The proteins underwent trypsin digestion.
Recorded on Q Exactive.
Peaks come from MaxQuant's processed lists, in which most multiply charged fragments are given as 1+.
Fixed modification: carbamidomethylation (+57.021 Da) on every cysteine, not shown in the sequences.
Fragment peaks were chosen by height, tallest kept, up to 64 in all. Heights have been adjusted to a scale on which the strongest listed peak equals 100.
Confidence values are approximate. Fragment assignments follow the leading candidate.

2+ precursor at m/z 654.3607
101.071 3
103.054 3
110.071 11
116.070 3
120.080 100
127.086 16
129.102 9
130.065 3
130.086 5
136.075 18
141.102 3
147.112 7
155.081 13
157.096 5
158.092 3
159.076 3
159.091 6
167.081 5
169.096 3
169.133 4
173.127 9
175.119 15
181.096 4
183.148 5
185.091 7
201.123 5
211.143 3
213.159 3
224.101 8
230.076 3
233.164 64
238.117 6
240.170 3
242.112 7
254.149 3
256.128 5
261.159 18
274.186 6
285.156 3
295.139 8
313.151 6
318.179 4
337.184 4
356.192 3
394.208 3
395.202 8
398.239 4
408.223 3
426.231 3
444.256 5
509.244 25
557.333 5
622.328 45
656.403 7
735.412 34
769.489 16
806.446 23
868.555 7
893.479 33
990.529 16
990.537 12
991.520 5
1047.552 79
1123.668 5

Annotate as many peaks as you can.
175.119,y1
395.202,y3
509.244,y4
622.328,y5
735.412,y6
806.446,y7
893.479,y8
990.537,y9
1047.552,y10
261.159,b2
318.179,b3
158.092,y1-NH3
233.164,a2
127.086,internal GP-CO
155.081,internal GP
157.096,internal PS-CO
159.076,internal SA
167.081,internal PS-H2O
185.091,internal PS
224.101,internal GPS-H2O
238.117,internal PSA-H2O
242.112,internal GPS
256.128,internal PSA
285.156,internal LNG
313.151,internal GPSA
398.239,internal LLNG
120.080,F immonium
136.075,Y immonium

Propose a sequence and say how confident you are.
FLGPSALLNGYR
Assignment confidence: very high

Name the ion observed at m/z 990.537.
The m/z 990.537 peak is y9, meaning the last 9 residues (PSALLNGYR), charge 1+.